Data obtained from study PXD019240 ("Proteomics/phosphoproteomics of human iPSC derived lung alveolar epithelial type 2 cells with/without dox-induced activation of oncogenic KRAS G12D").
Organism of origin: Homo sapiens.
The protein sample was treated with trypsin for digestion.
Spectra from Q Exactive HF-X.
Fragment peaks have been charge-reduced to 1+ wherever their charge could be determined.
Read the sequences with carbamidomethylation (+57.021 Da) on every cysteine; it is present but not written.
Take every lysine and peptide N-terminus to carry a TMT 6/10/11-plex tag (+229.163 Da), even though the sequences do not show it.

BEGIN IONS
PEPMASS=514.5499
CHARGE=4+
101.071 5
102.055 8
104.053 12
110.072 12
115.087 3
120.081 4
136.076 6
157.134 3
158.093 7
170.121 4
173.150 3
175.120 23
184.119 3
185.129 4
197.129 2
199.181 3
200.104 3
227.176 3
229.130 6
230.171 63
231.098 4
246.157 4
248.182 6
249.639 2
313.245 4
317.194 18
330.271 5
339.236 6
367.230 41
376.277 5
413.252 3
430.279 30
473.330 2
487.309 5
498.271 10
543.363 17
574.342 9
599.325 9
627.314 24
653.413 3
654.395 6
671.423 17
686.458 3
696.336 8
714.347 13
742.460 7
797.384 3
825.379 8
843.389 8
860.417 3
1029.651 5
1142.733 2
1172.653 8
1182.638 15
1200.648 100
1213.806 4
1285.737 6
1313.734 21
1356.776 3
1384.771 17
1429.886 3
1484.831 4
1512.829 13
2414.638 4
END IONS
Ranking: {"HMESEKLAQILAAR": "99%"}
Modifications: only the fixed ones
Molecular formula: C84[13C]8H157N23[15N]2O25S
Calculated mass: 2054.1712 Da
Matched intensity: 88%
Backbone bonds with an ion: 13 of 13
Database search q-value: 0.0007
Order taken from the database: none
Assignments:
1200.648 → b6
230.171 → whole tag
367.230 → b1
430.279 → y4
627.314 → b3
175.120 → y1
1313.734 → b7
317.194 → y3
543.363 → y5
1384.771 → b8
671.423 → y6
1182.638 → b6-18
714.347 → b4
1512.829 → b9
110.072 → imm H
104.053 → imm M
498.271 → b2
599.325 → a3
574.342 → int(SEK)
102.055 → imm E
1172.653 → a6
843.389 → b5
696.336 → b4-18
825.379 → b5-18
742.460 → y7
158.093 → y1-17
654.395 → y6-17
229.130 → y2-17
339.236 → a1
1285.737 → a7
487.309 → int(EK)
101.071 → imm Q
1484.831 → a9
246.157 → y2
185.129 → int(LA)
1356.776 → a8
200.104 → int(AQ)
413.252 → y4-17
199.181 → int(IL-28)
227.176 → int(IL)
184.119 → b1^2
157.134 → int(LA-28)
249.639 → b2^2